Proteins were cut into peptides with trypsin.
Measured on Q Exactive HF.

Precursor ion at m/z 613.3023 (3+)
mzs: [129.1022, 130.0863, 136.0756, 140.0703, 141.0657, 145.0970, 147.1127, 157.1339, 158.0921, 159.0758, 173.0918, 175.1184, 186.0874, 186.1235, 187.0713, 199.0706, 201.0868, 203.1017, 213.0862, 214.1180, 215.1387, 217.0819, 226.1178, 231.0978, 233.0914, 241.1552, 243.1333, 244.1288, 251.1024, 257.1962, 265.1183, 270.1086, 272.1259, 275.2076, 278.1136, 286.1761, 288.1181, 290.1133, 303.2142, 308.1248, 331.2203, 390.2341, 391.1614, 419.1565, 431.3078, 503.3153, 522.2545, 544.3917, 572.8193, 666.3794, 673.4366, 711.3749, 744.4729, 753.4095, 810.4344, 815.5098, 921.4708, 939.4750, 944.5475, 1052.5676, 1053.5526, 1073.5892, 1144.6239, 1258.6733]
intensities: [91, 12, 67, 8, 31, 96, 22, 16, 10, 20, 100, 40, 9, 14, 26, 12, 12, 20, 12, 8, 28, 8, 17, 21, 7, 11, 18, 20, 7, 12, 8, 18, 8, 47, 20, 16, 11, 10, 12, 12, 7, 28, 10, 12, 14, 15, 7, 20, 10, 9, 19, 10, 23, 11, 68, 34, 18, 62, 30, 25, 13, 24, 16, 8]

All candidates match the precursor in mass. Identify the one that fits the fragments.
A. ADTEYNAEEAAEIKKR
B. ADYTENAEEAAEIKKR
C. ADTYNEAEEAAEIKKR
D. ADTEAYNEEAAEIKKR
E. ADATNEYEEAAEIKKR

Option A, ADTEYNAEEAAEIKKR. The b and y ion matches total 15 for A, 13 for B, 13 for C, 12 for D and 10 for E.

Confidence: 0.99
Labelled peaks: immonium Y at 136.08; y1 at 175.12; y7 at 815.51; y8 at 944.55; b2 at 187.07; y9 at 1073.59; y6 at 744.47; y4 at 544.39; a2 at 159.08; y5 at 673.44; b3-H2O at 270.11; y10 at 1144.62; y3 at 431.31; y2 at 303.21; b3 at 288.12; y10++ at 572.82; y1-NH3 at 158.09; y12++ at 711.37; internal-EAA at 272.13; y11 at 1258.67